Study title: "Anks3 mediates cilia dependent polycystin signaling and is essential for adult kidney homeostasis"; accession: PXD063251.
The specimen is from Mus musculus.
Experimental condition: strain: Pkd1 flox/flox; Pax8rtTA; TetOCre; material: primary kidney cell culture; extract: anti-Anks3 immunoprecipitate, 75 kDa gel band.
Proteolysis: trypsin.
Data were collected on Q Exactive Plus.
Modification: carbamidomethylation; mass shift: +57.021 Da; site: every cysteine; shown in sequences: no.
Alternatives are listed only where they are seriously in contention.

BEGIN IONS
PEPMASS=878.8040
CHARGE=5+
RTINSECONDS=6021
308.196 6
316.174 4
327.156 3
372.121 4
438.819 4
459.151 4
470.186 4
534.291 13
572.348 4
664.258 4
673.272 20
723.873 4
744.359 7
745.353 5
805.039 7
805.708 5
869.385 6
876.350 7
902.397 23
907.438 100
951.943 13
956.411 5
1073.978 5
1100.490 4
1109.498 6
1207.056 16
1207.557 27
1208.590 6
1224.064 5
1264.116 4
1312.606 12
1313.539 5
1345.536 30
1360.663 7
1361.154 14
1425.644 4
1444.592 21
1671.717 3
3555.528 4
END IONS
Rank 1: [Acetyl]-MDTSENRPENEVPEPPLPVADQVSNDERPEGGAEEEEKK
Chance of being right: 0.60
Other contenders: none close
Precursor neutral mass: 4388.984 Da
What each peak is: 308.196: int(PPL) | 372.121: b3-H2O | 459.151: b4-H2O | 470.186: int(PENE) | 534.291: int(PEPPL) | 664.258: b11-H2O^2+ | 673.272: b11^2+ | 744.359: y13^2+ | 805.039: y22^3+ | 876.350: b7 | 902.397: y16^2+ | 907.438: y25^3+ | 951.943: y17^2+ | 1100.490: y20-NH3^2+ | 1207.056: y22^2+ | 1207.557: y22^2+ iso1 | 1345.536: b11 | 1360.663: y25^2+ | 1361.154: y25^2+ iso1 | 1444.592: b12